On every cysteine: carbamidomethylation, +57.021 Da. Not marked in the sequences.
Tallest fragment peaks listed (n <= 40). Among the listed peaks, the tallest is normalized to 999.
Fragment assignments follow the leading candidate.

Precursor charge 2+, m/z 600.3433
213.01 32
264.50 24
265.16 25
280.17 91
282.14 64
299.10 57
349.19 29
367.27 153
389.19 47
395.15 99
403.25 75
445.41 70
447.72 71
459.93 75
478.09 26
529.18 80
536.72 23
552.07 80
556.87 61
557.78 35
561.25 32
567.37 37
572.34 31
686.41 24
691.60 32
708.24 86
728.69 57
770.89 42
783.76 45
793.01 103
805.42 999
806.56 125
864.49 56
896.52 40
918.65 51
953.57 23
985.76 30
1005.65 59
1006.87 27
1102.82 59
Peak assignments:
805.42 → y7
367.27 → a4
806.56 → y7 isotope
395.15 → b4
708.24 → y6
552.07 → y10++
459.93 → y8++
403.25 → y7++
282.14 → b3
1005.65 → y9
918.65 → y8
389.19 → y3
Proposed peptide: PPSIPTFATLR
Conf.: confident
Chemical formula: C56H90N14O15 | Mass error: +0.9 ppm | Intensity explained: 60% | Bonds covered: 6 of 10 | Protein's organism: Homo sapiens

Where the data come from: Source species: Homo sapiens. Plasma proteomics of human participants challenged with wild-type toxigenic or toxin-negative Salmonella Typhi, compared with uninfected baseline samples. The study asks which host proteins are released in response to typhoid toxin during bacteraemia. Recorded for this sample: material: blood plasma, immunodepleted of 14 abundant proteins. Proteins were subjected to digestion with trypsin. Instrument: LTQ Orbitrap Elite (fragmentation by CID). The fragment scans are low resolution (about ±0.5 m/z).